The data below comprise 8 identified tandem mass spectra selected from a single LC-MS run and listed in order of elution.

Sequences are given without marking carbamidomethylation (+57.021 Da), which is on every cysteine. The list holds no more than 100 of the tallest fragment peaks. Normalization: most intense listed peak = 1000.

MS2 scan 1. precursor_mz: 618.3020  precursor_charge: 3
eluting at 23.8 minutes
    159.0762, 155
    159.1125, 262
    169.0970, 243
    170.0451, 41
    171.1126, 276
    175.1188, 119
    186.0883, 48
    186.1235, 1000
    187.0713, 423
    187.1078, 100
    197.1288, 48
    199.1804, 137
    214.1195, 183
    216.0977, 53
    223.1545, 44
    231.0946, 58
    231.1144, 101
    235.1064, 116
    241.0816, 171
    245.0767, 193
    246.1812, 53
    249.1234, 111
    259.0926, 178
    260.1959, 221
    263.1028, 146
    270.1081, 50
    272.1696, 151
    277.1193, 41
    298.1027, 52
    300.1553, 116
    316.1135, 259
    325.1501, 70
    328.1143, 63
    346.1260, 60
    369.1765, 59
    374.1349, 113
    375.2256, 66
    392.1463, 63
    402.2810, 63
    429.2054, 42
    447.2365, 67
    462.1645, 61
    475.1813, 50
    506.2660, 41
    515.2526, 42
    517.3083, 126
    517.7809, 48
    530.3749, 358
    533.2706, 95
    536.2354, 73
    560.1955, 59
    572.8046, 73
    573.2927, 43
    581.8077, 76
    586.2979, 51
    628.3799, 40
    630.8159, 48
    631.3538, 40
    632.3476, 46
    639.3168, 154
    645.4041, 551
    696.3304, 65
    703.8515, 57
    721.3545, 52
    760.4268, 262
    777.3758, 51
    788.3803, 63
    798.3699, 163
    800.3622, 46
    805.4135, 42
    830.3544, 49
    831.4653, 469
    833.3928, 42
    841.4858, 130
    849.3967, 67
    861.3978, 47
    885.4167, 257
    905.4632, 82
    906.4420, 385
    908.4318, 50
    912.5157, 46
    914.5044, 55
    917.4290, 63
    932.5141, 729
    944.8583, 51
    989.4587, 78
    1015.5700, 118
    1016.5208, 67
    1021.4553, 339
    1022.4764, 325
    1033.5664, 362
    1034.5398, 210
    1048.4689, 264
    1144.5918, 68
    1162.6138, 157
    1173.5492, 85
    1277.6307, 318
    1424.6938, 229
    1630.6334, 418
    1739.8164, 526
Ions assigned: y2 (246.1812); y4 (530.3749); y5 (645.4041); y6 (760.4268); y7 (831.4653); y8 (932.5141); y9 (1033.5664); y10 (1162.6138); y10²⁺ (581.8077); y11 (1277.6307); y11²⁺ (639.3168); y12 (1424.6938); y13²⁺ (777.3758); y15 (1739.8164); b2 (171.1126); b3 (300.1553); b4 (429.2054); y5-NH3 (628.3799); y8-H2O (914.5044); y9-H2O (1015.5700); y9-NH3 (1016.5208); y10-H2O (1144.5918); y10-H2O²⁺ (572.8046); y10-NH3²⁺ (573.2927); y11-NH3²⁺ (630.8159); y12-H2O²⁺ (703.8515); y14-NH3²⁺ (833.3928); y15-H2O²⁺ (861.3978); int. GEE-H2O (298.1027); int. GEE (316.1135); int. DET-H2O (328.1143); int. DET (346.1260); int. EFD-H2O (374.1349); int. EFD (392.1463)
Peptide call: LGEEFDETTADDRKVK - 99%
Calculated monoisotopic mass: 1851.8850 Da
Precursor error: -0.5 ppm
Bond coverage: 13 of 15
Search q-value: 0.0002

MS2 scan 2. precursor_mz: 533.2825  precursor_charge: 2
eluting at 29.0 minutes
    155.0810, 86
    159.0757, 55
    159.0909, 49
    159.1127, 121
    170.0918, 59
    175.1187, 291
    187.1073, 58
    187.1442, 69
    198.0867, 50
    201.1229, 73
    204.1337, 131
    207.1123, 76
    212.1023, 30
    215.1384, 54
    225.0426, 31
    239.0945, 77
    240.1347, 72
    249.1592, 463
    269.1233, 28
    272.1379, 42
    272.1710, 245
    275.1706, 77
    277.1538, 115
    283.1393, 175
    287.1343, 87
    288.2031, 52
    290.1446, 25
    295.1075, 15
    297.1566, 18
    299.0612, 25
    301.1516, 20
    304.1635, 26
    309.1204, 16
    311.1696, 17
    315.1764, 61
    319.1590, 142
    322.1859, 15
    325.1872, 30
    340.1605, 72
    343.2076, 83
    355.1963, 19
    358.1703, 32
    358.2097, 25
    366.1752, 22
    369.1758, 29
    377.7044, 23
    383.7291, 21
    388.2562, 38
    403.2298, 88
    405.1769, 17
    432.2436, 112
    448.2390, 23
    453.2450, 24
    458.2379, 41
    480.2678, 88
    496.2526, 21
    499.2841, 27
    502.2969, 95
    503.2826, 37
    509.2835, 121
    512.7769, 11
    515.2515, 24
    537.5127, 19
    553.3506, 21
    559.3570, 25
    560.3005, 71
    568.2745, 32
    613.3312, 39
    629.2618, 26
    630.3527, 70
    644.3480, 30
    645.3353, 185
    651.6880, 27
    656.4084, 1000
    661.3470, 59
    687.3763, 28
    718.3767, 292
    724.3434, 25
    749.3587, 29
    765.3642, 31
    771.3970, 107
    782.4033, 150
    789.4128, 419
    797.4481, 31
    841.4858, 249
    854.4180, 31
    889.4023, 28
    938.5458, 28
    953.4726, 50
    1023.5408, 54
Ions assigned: y2 (204.1337); y3 (319.1590); y4 (432.2436); y5 (503.2826); y6 (560.3005); y7 (661.3470); y8 (718.3767); y9 (789.4128); b2 (277.1538); y2-NH3 (187.1073); y3-H2O (301.1516); y6-NH3²⁺ (272.1379); y9-H2O (771.3970); a2 (249.1592); int. AGTG (287.1343)
Peptide call: IYAGTGALDGK - 99%
Calculated monoisotopic mass: 1064.5502 Da
Precursor error: +0.2 ppm
Bond coverage: 8 of 10
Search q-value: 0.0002

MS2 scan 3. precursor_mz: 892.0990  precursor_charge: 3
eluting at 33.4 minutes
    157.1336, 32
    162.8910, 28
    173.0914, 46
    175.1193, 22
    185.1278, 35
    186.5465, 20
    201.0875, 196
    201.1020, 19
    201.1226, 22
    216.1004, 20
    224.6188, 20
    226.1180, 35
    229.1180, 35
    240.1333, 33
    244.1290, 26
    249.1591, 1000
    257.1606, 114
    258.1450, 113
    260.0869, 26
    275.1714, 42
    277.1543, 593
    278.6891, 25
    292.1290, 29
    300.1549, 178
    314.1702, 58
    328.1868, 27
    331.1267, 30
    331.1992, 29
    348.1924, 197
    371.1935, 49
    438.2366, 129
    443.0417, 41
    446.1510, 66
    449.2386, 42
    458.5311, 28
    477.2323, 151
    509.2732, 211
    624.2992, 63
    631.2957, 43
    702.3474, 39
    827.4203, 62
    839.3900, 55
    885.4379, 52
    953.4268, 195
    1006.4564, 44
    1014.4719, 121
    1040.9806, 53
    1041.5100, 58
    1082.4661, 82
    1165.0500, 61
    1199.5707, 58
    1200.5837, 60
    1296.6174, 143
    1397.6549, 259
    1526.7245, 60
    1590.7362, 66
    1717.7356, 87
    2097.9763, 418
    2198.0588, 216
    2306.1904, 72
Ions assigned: y2 (275.1714); y3 (438.2366); y4 (509.2732); y5 (624.2992); y7 (839.3900); y8 (953.4268); y9 (1082.4661); y11 (1296.6174); y12 (1397.6549); y14²⁺ (827.4203); y18²⁺ (1014.4719); y20 (2198.0588); y22²⁺ (1199.5707); b2 (277.1543); b3 (348.1924); b4 (477.2323); y2-H2O (257.1606); y2-NH3 (258.1450); y19-H2O²⁺ (1040.9806); a2 (249.1591); a4 (449.2386); int. LA-CO (157.1336); int. AE-CO (173.0914); int. LA (185.1278); int. AE (201.0875); int. EV-CO (201.1226); int. EV (229.1180); int. DK (244.1290); int. SGD (260.0869); int. YQ (292.1290); int. AEV (300.1549); int. LAE (314.1702); int. ENS (331.1267); int. KTT (331.1992); int. AEVA (371.1935)
Peptide call: YLAEVASGDDKKTTIENSQDAYQK - 99%
Calculated monoisotopic mass: 2673.2770 Da
Precursor error: -0.7 ppm
Bond coverage: 14 of 23
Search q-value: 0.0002

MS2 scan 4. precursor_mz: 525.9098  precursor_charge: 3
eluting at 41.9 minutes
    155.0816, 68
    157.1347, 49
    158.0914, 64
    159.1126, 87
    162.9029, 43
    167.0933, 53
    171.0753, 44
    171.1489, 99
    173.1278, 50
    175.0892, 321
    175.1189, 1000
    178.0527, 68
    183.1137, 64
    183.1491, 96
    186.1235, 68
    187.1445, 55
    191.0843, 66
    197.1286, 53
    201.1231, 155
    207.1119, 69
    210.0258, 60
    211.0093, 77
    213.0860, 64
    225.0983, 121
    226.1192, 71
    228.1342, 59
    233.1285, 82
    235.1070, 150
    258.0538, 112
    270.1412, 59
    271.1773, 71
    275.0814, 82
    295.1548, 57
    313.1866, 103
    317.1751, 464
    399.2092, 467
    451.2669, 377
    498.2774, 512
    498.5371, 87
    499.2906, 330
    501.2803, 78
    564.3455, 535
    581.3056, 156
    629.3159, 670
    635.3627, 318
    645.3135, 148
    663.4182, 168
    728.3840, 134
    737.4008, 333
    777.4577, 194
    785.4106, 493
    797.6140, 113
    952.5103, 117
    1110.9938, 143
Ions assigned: y1 (175.1189); y3 (399.2092); y4 (498.2774); y5 (629.3159); y6 (728.3840); y7 (785.4106); y1-NH3 (158.0914); y2-NH3 (295.1548); b2-CH4SO (155.0816); a2 (191.0843)
Peptide call: M(ox)AQSNGWGVMVSHR - 85% / something else - 15%
Calculated monoisotopic mass: 1574.7082 Da
Precursor error: -0.4 ppm
Bond coverage: 6 of 13
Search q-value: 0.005

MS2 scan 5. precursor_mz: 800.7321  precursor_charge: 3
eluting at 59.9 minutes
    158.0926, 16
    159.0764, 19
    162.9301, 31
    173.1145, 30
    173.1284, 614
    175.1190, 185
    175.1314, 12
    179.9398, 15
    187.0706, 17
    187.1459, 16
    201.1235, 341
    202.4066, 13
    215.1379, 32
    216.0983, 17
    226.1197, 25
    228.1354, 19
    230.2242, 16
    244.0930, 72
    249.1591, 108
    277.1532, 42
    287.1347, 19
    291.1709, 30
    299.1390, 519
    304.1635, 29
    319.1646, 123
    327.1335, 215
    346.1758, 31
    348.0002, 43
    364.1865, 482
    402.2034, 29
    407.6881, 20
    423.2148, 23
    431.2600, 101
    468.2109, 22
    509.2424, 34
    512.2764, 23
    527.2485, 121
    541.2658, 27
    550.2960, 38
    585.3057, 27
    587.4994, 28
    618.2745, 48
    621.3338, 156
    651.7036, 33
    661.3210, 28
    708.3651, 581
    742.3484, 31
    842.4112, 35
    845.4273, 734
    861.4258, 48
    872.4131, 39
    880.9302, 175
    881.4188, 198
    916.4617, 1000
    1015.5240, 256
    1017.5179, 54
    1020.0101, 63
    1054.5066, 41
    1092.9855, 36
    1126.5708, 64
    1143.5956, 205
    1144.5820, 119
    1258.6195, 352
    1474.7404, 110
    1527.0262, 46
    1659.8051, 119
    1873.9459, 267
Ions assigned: y1 (175.1190); y2 (304.1635); y4 (550.2960); y5 (621.3338); y6 (708.3651); y7 (845.4273); y7²⁺ (423.2148); y8 (916.4617); y9 (1015.5240); y10 (1143.5956); y11 (1258.6195); y15 (1659.8051); y16²⁺ (880.9302); y17 (1873.9459); b2 (201.1235); b3 (364.1865); b4 (527.2485); y1-NH3 (158.0926); y2-NH3 (287.1347); y10-NH3 (1126.5708); y16-NH3²⁺ (872.4131); b3-H2O (346.1758); b4-H2O (509.2424); b16-H2O²⁺ (881.4188); a2 (173.1284); int. TG (159.0764); int. GE (187.0706); int. IT-CO (187.1459); int. IT (215.1379); int. DQ-CO (216.0983); int. QV (228.1354); int. DQ (244.0930); int. IY-CO (249.1591); int. IY (277.1532); int. YY-CO (299.1390); int. YY (327.1335); int. YYIT (541.2658)
Peptide call: SIYYITGESKDQVAHSAFVER - 99%
Calculated monoisotopic mass: 2399.1757 Da
Precursor error: -0.5 ppm
Bond coverage: 15 of 20
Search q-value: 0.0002

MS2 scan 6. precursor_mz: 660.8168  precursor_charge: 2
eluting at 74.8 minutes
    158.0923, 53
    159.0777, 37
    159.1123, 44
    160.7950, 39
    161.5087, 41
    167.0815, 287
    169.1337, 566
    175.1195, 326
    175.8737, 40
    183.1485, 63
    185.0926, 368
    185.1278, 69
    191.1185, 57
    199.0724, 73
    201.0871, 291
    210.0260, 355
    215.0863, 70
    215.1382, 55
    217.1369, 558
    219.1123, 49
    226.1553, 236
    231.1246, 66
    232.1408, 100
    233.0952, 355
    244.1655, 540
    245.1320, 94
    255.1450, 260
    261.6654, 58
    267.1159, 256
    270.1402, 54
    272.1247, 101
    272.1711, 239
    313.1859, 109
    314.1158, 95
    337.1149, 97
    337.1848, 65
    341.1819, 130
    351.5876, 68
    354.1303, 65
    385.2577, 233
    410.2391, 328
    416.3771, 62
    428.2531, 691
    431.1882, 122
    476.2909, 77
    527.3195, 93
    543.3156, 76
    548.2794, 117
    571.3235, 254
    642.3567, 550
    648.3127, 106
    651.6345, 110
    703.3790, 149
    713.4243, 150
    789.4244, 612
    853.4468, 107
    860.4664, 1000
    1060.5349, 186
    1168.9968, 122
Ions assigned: y1 (175.1195); y2 (272.1711); y3 (385.2577); y5 (571.3235); y6 (642.3567); y7 (789.4244); y8 (860.4664); y10 (1060.5349); y1-NH3 (158.0923); y2-NH3 (255.1450); b3-H2O (314.1158); a2 (233.0952); int. AEA (272.1247)
Peptide call: EMAEAFAGEIPR - 99%
Calculated monoisotopic mass: 1319.6180 Da
Precursor error: +0.8 ppm
Bond coverage: 8 of 11
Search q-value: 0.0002

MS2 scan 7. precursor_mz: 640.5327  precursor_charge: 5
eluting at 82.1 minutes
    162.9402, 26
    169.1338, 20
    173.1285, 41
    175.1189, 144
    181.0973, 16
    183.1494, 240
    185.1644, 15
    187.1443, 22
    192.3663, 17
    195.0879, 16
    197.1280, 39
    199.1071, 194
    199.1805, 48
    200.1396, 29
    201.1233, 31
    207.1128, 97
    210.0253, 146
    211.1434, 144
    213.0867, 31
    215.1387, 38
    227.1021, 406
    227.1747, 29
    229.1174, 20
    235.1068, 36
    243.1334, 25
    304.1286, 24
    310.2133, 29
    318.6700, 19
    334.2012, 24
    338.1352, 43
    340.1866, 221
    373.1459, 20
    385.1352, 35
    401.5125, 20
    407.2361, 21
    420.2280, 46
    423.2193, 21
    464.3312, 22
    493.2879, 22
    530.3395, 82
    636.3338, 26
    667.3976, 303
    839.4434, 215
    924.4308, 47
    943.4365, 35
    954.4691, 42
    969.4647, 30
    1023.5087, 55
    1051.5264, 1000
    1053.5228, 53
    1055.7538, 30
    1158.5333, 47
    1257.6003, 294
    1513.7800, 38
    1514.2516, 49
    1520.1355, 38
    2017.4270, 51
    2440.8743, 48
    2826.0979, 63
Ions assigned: y1 (175.1189); y4 (530.3395); y5 (667.3976); y5²⁺ (334.2012); y7 (839.4434); y7²⁺ (420.2280); y8 (954.4691); y9 (1051.5264); b2 (235.1068); b10 (1158.5333); b11 (1257.6003); y3-NH3²⁺ (200.1396); b3-H2O (304.1286); a2 (207.1128); int. VP-CO (169.1338); int. SI-CO (173.1285); int. PI-CO (183.1494); int. HG (195.0879); int. VP (197.1280); int. EP-CO (199.1071); int. IL-CO (199.1805); int. SI (201.1233); int. PI (211.1434); int. PD (213.0867); int. EI-CO (215.1387); int. EP (227.1021); int. IL (227.1747); int. VE (229.1174); int. EI (243.1334); int. IVP (310.2133); int. PEI (340.1866); int. PDGD (385.1352); int. HGIV (407.2361); int. HNLK (493.2879)
Peptide call: YASICQQHGIVPIVEPEILPDGDHNLKR - 90%
Calculated monoisotopic mass: 3197.6292 Da
Precursor error: -0.6 ppm
Bond coverage: 9 of 27
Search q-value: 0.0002

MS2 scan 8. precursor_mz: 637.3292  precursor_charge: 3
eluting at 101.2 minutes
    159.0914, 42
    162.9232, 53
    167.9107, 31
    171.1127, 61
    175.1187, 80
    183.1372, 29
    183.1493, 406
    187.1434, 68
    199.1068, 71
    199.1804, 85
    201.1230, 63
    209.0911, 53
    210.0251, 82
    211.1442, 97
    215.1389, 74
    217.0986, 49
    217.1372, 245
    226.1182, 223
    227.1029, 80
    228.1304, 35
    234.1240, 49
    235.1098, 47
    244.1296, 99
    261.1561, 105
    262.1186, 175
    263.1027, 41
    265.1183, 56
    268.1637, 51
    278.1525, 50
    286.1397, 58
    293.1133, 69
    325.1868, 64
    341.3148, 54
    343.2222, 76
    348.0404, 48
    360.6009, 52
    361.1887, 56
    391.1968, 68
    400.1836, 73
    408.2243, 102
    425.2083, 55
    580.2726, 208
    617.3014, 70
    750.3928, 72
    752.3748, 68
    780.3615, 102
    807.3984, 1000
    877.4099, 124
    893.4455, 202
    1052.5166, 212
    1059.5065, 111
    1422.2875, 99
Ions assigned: y2 (261.1561); y3 (408.2243); y5 (580.2726); y8 (807.3984); b5 (617.3014); b6 (780.3615); b7 (893.4455); y2-NH3 (244.1296); y3-NH3 (391.1968); a2 (217.1372); int. IG (171.1127); int. LP-CO (183.1493); int. LP (211.1442); int. FN-CO (234.1240); int. DF-CO (235.1098); int. FN (262.1186); int. DF (263.1027); int. EY-CO (265.1183); int. PIG (268.1637); int. LGD (286.1397); int. EY (293.1133); int. PIGG (325.1868)
Peptide call: MLDKEYLPIGGLGDFNK - 99%
Calculated monoisotopic mass: 1908.9655 Da
Precursor error: +0.1 ppm
Bond coverage: 7 of 16
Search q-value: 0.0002

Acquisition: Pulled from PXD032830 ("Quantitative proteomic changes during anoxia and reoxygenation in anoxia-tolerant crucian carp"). Experimental condition: organism: Carassius carassius. Digested with trypsin. MS instrument: Q Exactive.